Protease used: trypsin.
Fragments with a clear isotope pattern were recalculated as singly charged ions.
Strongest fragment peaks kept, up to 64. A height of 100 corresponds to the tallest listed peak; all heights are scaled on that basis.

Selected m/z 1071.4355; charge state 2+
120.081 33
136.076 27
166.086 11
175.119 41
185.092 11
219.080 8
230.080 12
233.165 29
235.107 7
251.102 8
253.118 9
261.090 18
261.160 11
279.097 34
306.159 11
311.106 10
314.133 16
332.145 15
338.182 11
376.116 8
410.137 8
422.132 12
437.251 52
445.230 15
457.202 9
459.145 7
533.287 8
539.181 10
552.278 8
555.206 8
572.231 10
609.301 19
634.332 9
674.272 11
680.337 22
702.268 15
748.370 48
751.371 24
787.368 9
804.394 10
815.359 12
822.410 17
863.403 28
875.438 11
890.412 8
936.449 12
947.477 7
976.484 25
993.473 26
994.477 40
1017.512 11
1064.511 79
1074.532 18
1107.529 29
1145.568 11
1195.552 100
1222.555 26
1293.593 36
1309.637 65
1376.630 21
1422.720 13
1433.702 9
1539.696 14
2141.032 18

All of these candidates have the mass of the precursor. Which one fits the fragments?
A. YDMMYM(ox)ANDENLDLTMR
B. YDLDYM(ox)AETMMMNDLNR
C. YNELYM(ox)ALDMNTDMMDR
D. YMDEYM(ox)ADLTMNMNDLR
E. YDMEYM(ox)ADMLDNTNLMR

E, sequence YDMEYM(ox)ADMLDNTNLMR.

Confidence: almost certain, 99%
Annotation:
y1: 175.119
y2: 306.159
y4: 533.287
y5: 634.332
y6: 748.370
y7: 863.403
y8: 976.484
y9: 1107.529
y10: 1222.555
y11: 1293.593
b2: 279.097
b3: 410.137
b4: 539.181
y12-CH4SO: 1376.630
y13-CH4SO: 1539.696
b2-H2O: 261.090
a2: 251.102
int DME: 376.116
imm. Y: 136.076